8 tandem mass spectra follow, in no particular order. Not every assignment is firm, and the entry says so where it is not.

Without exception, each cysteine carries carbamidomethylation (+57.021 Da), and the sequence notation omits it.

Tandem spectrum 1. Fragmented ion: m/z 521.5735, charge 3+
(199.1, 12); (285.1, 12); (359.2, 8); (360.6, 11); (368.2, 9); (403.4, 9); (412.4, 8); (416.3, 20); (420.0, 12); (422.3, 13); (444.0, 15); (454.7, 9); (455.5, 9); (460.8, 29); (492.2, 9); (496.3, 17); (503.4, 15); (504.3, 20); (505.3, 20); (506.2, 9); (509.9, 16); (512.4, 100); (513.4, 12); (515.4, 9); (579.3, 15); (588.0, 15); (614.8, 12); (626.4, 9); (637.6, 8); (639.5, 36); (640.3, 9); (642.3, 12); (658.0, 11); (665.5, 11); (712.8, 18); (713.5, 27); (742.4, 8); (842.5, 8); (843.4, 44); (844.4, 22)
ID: HFLEDAESHGTYR selected as M+1 (firm)
Cleavages seen: 5 of 12; Stretches of unproven order: L3-D5, A6-E7, S8-H9, G10-R13
Interpreted peaks:
(199.1, 12) <unknown>; (285.1, 12) <b2>; (359.2, 8) <unknown>; (360.6, 11) <y6++>; (368.2, 9) <unknown>; (403.4, 9) <unknown>; (412.4, 8) <unknown>; (416.3, 20) <unknown>; (420.0, 12) <unknown>; (422.3, 13) <unknown>; (444.0, 15) <unknown>; (454.7, 9) <unknown>; (455.5, 9) <unknown>; (460.8, 29) <y8++>; (492.2, 9) <unknown>; (496.3, 17) <y4>; (503.4, 15) <unknown>; (504.3, 20) <unknown>; (505.3, 20) <unknown>; (506.2, 9) <unknown>; (509.9, 16) <unknown>; (512.4, 100) <unknown>; (513.4, 12) <unknown>; (515.4, 9) <p-H2O+++>; (579.3, 15) <unknown>; (588.0, 15) <unknown>; (614.8, 12) <unknown>; (626.4, 9) <unknown>; (637.6, 8) <unknown>; (639.5, 36) <y11++>; (640.3, 9) <unknown>; (642.3, 12) <b5>; (658.0, 11) <unknown>; (665.5, 11) <unknown>; (712.8, 18) <y12++>; (713.5, 27) <unknown>; (742.4, 8) <unknown>; (842.5, 8) <b7>; (843.4, 44) <unknown>; (844.4, 22) <unknown>

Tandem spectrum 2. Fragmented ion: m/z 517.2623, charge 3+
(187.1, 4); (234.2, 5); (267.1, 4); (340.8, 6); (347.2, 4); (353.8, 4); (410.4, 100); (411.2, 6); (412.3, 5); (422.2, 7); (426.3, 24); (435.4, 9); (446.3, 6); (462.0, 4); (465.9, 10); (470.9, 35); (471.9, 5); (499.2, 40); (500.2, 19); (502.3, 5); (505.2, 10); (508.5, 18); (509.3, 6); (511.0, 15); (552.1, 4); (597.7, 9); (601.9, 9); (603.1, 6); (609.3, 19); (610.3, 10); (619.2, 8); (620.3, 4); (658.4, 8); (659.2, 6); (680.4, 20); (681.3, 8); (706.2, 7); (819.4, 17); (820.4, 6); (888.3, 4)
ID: RADFESYAYVISK selected as M+1 (firm)
Cleavages seen: 7 of 12; Stretches of unproven order: R1-E5, S12-K13
Interpreted peaks:
(187.1, 4) <unknown>; (234.2, 5) <y2>; (267.1, 4) <unknown>; (340.8, 6) <y6++>; (347.2, 4) <y3>; (353.8, 4) <b6++>; (410.4, 100) <unknown>; (411.2, 6) <unknown>; (412.3, 5) <unknown>; (422.2, 7) <y7++>; (426.3, 24) <b7-H2O++>; (435.4, 9) <b7++>; (446.3, 6) <y4>; (462.0, 4) <unknown>; (465.9, 10) <y8++>; (470.9, 35) <b8++>; (471.9, 5) <unknown>; (499.2, 40) <unknown>; (500.2, 19) <unknown>; (502.3, 5) <unknown>; (505.2, 10) <unknown>; (508.5, 18) <unknown>; (509.3, 6) <unknown>; (511.0, 15) <p-H2O+++>; (552.1, 4) <b9++>; (597.7, 9) <unknown>; (601.9, 9) <b10++>; (603.1, 6) <unknown>; (609.3, 19) <y5>; (610.3, 10) <unknown>; (619.2, 8) <b5>; (620.3, 4) <b5 M+1>; (658.4, 8) <b11++>; (659.2, 6) <unknown>; (680.4, 20) <y6>; (681.3, 8) <y6 M+1>; (706.2, 7) <b6>; (819.4, 17) <unknown>; (820.4, 6) <unknown>; (888.3, 4) <unknown>

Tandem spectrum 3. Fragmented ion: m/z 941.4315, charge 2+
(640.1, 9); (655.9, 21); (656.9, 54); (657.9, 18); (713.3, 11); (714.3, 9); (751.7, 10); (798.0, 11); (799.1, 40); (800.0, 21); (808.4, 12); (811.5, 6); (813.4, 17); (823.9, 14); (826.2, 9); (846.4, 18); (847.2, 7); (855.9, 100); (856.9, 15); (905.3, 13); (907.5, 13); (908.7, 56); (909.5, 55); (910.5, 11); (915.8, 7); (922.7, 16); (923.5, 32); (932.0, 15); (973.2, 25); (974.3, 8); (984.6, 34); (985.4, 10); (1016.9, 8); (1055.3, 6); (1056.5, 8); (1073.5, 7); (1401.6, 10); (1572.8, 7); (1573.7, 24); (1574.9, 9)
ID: AVHGDAQEVM(ox)LGYSDSGK selected as M+2 (good)
Cleavages seen: 5 of 17; Stretches of unproven order: A1-V2, H3-E8, G12-K18
Interpreted peaks:
(640.1, 9) <unknown>; (655.9, 21) <unknown>; (656.9, 54) <unknown>; (657.9, 18) <unknown>; (713.3, 11) <y7>; (714.3, 9) <unknown>; (751.7, 10) <unknown>; (798.0, 11) <unknown>; (799.1, 40) <unknown>; (800.0, 21) <unknown>; (808.4, 12) <b8>; (811.5, 6) <unknown>; (813.4, 17) <unknown>; (823.9, 14) <unknown>; (826.2, 9) <y8>; (846.4, 18) <y16-H2O++>; (847.2, 7) <unknown>; (855.9, 100) <y16++>; (856.9, 15) <unknown>; (905.3, 13) <unknown>; (907.5, 13) <b9>; (908.7, 56) <unknown>; (909.5, 55) <unknown>; (910.5, 11) <unknown>; (915.8, 7) <unknown>; (922.7, 16) <unknown>; (923.5, 32) <unknown>; (932.0, 15) <unknown>; (973.2, 25) <y9>; (974.3, 8) <y9 M+1>; (984.6, 34) <unknown>; (985.4, 10) <unknown>; (1016.9, 8) <unknown>; (1055.3, 6) <y10-NH3>; (1056.5, 8) <unknown>; (1073.5, 7) <unknown>; (1401.6, 10) <unknown>; (1572.8, 7) <unknown>; (1573.7, 24) <unknown>; (1574.9, 9) <unknown>

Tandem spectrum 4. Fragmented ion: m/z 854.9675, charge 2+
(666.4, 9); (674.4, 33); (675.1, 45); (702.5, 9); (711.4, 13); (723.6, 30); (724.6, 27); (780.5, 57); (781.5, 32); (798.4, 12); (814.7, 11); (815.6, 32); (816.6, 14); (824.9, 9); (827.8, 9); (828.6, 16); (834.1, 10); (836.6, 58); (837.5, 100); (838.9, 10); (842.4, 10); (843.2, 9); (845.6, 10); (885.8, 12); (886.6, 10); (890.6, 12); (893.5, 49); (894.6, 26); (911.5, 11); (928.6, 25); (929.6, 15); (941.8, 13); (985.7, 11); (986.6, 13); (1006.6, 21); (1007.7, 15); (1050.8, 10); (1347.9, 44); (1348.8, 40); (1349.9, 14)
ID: FNVPMLILGGGGYTLR selected as M+1 (good)
Cleavages seen: 6 of 15; Stretches of unproven order: F1-V3, P4-L6, G11-R16
Interpreted peaks:
(666.4, 9) <y6>; (674.4, 33) <y13++ or a6>; (675.1, 45) <unknown>; (702.5, 9) <b6>; (711.4, 13) <unknown>; (723.6, 30) <y7>; (724.6, 27) <unknown>; (780.5, 57) <y8>; (781.5, 32) <y8 M+1>; (798.4, 12) <b7-NH3>; (814.7, 11) <unknown>; (815.6, 32) <b7>; (816.6, 14) <b7 M+1>; (824.9, 9) <unknown>; (827.8, 9) <unknown>; (828.6, 16) <unknown>; (834.1, 10) <unknown>; (836.6, 58) <unknown>; (837.5, 100) <unknown>; (838.9, 10) <unknown>; (842.4, 10) <unknown>; (843.2, 9) <unknown>; (845.6, 10) <p-H2O++>; (885.8, 12) <unknown>; (886.6, 10) <unknown>; (890.6, 12) <unknown>; (893.5, 49) <y9>; (894.6, 26) <y9 M+1>; (911.5, 11) <unknown>; (928.6, 25) <b8>; (929.6, 15) <b8 M+1>; (941.8, 13) <unknown>; (985.7, 11) <b9>; (986.6, 13) <unknown>; (1006.6, 21) <y10>; (1007.7, 15) <y10 M+1>; (1050.8, 10) <unknown>; (1347.9, 44) <y13>; (1348.8, 40) <y13 M+1>; (1349.9, 14) <unknown>

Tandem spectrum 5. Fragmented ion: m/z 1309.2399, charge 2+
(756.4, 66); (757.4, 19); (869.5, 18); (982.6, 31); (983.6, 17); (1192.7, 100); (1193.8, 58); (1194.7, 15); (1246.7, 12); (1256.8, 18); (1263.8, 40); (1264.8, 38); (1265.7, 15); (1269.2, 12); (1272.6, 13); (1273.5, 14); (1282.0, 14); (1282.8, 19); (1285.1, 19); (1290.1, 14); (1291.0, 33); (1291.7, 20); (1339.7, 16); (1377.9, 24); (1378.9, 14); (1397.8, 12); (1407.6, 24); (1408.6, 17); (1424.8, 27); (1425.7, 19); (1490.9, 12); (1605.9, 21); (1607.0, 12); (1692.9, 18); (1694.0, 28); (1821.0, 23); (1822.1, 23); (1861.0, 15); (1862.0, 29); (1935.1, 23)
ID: GLNIGDIIQSDLNAPILIGNSLPLR selected as M+1 (fair) or GLNIGDIIQ(deam)SDLNAPILIGNSLPLR (speculative)
Deamidation and a 13C precursor both add about 1 Da.
Interpreted peaks under the best match:
(756.4, 66) <y7>; (757.4, 19) <y7 M+1>; (869.5, 18) <y8>; (982.6, 31) <y9>; (983.6, 17) <y9 M+1>; (1192.7, 100) <y11>; (1193.8, 58) <y11 M+1>; (1194.7, 15) <unknown>; (1246.7, 12) <y12-NH3>; (1256.8, 18) <unknown>; (1263.8, 40) <y12>; (1264.8, 38) <y12 M+1>; (1265.7, 15) <unknown>; (1269.2, 12) <unknown>; (1272.6, 13) <unknown>; (1273.5, 14) <unknown>; (1282.0, 14) <unknown>; (1282.8, 19) <unknown>; (1285.1, 19) <unknown>; (1290.1, 14) <unknown>; (1291.0, 33) <unknown>; (1291.7, 20) <unknown>; (1339.7, 16) <unknown>; (1377.9, 24) <y13>; (1378.9, 14) <y13 M+1>; (1397.8, 12) <unknown>; (1407.6, 24) <b14-NH3>; (1408.6, 17) <b14-NH3 M+1>; (1424.8, 27) <b14>; (1425.7, 19) <b14 M+1>; (1490.9, 12) <y14>; (1605.9, 21) <y15>; (1607.0, 12) <y15 M+1>; (1692.9, 18) <y16>; (1694.0, 28) <unknown>; (1821.0, 23) <y17>; (1822.1, 23) <y17 M+1>; (1861.0, 15) <b18>; (1862.0, 29) <unknown>; (1935.1, 23) <unknown>

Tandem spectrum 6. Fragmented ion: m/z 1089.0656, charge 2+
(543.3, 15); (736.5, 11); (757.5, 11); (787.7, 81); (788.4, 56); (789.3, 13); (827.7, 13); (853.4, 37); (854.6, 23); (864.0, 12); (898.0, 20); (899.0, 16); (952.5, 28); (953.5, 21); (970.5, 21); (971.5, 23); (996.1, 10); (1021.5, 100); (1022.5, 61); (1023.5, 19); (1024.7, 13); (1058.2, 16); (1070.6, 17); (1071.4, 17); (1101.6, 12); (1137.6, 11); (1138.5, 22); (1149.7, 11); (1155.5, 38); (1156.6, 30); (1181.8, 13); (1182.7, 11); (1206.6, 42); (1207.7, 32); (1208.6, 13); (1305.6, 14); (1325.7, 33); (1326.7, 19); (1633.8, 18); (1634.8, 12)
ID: AVEDLQNTVGQPAPAAAPEVAK selected as M+1 (good)
Cleavages seen: 5 of 21; Stretches of unproven order: A1-V9, P12-A13, P14-A17, P18-K22
Interpreted peaks:
(543.3, 15) <y5>; (736.5, 11) <unknown>; (757.5, 11) <unknown>; (787.7, 81) <unknown>; (788.4, 56) <unknown>; (789.3, 13) <unknown>; (827.7, 13) <unknown>; (853.4, 37) <y9>; (854.6, 23) <y9 M+1>; (864.0, 12) <unknown>; (898.0, 20) <unknown>; (899.0, 16) <unknown>; (952.5, 28) <b9-H2O>; (953.5, 21) <unknown>; (970.5, 21) <b9>; (971.5, 23) <unknown>; (996.1, 10) <unknown>; (1021.5, 100) <y11>; (1022.5, 61) <y11 M+1>; (1023.5, 19) <unknown>; (1024.7, 13) <unknown>; (1058.2, 16) <unknown>; (1070.6, 17) <unknown>; (1071.4, 17) <unknown>; (1101.6, 12) <unknown>; (1137.6, 11) <b11-H2O>; (1138.5, 22) <b11-NH3>; (1149.7, 11) <y12>; (1155.5, 38) <b11>; (1156.6, 30) <b11 M+1>; (1181.8, 13) <unknown>; (1182.7, 11) <unknown>; (1206.6, 42) <y13>; (1207.7, 32) <y13 M+1>; (1208.6, 13) <unknown>; (1305.6, 14) <y14 or b13-H2O>; (1325.7, 33) <unknown>; (1326.7, 19) <unknown>; (1633.8, 18) <b17>; (1634.8, 12) <b17 M+1>

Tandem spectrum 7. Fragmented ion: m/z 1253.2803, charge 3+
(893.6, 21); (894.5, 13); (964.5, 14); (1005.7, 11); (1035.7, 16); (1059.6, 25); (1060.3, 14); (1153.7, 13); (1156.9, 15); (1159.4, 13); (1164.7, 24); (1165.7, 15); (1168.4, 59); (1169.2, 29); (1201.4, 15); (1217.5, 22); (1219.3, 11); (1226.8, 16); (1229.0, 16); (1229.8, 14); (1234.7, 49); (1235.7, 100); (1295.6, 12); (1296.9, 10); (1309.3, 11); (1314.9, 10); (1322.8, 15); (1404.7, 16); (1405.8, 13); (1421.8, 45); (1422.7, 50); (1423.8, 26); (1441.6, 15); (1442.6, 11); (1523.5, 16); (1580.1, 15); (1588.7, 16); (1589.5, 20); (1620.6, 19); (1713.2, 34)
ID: TNQVGVLYFN(deam)DAVPLAALTEEGGTMEAADFLNAWK selected as M+1 (tentative) or TNQVGVLYFNDAVPLAALTEEGGTMEAADFLNAWK selected as M+2 (speculative) or TN(deam)QVGVLYFNDAVPLAALTEEGGTMEAADFLNAWK selected as M+1 (speculative)
Deamidation and a 13C precursor both add about 1 Da.
Interpreted peaks under the best match:
(893.6, 21) <y7>; (894.5, 13) <y7 M+1>; (964.5, 14) <y8>; (1005.7, 11) <unknown>; (1035.7, 16) <y9>; (1059.6, 25) <b20++>; (1060.3, 14) <unknown>; (1153.7, 13) <unknown>; (1156.9, 15) <unknown>; (1159.4, 13) <unknown>; (1164.7, 24) <y10>; (1165.7, 15) <y10 M+1>; (1168.4, 59) <y22++>; (1169.2, 29) <unknown>; (1201.4, 15) <unknown>; (1217.5, 22) <unknown>; (1219.3, 11) <unknown>; (1226.8, 16) <unknown>; (1229.0, 16) <unknown>; (1229.8, 14) <unknown>; (1234.7, 49) <b11-H2O>; (1235.7, 100) <b11-NH3>; (1295.6, 12) <y11>; (1296.9, 10) <unknown>; (1309.3, 11) <unknown>; (1314.9, 10) <unknown>; (1322.8, 15) <unknown>; (1404.7, 16) <b13-H2O>; (1405.8, 13) <b13-H2O M+1>; (1421.8, 45) <unknown>; (1422.7, 50) <b13>; (1423.8, 26) <b13 M+1>; (1441.6, 15) <y27++>; (1442.6, 11) <unknown>; (1523.5, 16) <y28++>; (1580.1, 15) <y29++>; (1588.7, 16) <unknown>; (1589.5, 20) <unknown>; (1620.6, 19) <b31++ or y30-H2O++>; (1713.2, 34) <b33++>

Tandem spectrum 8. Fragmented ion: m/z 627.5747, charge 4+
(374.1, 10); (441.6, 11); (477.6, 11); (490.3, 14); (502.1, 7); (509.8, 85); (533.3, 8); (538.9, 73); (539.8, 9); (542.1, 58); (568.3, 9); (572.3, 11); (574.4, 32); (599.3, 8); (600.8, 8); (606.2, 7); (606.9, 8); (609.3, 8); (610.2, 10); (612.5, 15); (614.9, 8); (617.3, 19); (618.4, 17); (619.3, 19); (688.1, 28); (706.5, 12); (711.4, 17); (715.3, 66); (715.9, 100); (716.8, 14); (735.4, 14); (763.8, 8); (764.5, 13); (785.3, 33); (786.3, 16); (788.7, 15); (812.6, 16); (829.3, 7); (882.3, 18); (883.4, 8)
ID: AATAPHQGAATRPGAAPPPPADGAAGAR selected as M+2 (good)
Cleavages seen: 8 of 27; Stretches of unproven order: T3-A16, P20-A21, G23-A24, A25-R28
Interpreted peaks:
(374.1, 10) <y4>; (441.6, 11) <y10++>; (477.6, 11) <unknown>; (490.3, 14) <y11++>; (502.1, 7) <y6>; (509.8, 85) <b17+++>; (533.3, 8) <unknown>; (538.9, 73) <y12++>; (539.8, 9) <unknown>; (542.1, 58) <b18+++>; (568.3, 9) <unknown>; (572.3, 11) <unknown>; (574.4, 32) <b19+++ or y13++>; (599.3, 8) <y7-H2O>; (600.8, 8) <unknown>; (606.2, 7) <unknown>; (606.9, 8) <unknown>; (609.3, 8) <unknown>; (610.2, 10) <y14++ or y21+++>; (612.5, 15) <unknown>; (614.9, 8) <unknown>; (617.3, 19) <y7>; (618.4, 17) <unknown>; (619.3, 19) <unknown>; (688.1, 28) <unknown>; (706.5, 12) <unknown>; (711.4, 17) <unknown>; (715.3, 66) <b16++>; (715.9, 100) <unknown>; (716.8, 14) <unknown>; (735.4, 14) <unknown>; (763.8, 8) <b17++>; (764.5, 13) <unknown>; (785.3, 33) <y9>; (786.3, 16) <y9 M+1>; (788.7, 15) <y26+++>; (812.6, 16) <b18++>; (829.3, 7) <unknown>; (882.3, 18) <y10>; (883.4, 8) <y10 M+1>

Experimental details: The sample was obtained from Chlamydomonas reinhardtii. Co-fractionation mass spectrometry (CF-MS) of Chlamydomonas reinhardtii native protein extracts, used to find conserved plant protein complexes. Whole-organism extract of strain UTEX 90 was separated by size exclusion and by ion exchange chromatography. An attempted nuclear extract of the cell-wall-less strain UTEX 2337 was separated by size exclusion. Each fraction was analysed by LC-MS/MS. Enzyme: trypsin. Low-resolution MS/MS; allow 0.5 m/z on fragment masses.